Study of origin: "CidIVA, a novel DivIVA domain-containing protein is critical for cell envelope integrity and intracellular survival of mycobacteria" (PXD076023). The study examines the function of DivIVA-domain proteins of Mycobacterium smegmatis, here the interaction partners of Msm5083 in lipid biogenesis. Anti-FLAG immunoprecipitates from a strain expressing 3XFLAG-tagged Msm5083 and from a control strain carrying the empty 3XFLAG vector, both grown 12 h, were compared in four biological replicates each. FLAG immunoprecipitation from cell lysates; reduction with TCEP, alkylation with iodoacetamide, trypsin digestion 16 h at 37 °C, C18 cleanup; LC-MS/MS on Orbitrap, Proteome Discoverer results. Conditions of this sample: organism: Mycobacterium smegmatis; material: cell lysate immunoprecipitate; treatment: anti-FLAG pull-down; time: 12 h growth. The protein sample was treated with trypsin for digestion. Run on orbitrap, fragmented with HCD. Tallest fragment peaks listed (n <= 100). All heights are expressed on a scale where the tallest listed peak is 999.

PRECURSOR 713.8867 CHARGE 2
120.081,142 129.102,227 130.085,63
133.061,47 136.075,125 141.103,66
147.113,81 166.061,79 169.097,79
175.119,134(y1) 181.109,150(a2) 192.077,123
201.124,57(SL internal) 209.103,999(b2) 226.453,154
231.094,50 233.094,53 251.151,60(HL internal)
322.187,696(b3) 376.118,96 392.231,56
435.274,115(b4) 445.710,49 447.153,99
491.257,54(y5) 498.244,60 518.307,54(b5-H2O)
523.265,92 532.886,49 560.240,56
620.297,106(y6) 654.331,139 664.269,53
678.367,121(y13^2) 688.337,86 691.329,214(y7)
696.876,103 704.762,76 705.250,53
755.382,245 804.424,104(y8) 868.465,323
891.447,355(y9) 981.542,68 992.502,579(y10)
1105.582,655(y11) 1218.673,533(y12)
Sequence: AHLLTSLAEASSAR
Probability: 0.99
Elemental formula: C60H103N19O21
Calculated monoisotopic mass: 1425.7576 Da
Share of listed intensity explained: 62%
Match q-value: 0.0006
Measured neutral mass: 1425.759 Da
Residues the ladder does not order: A10-A13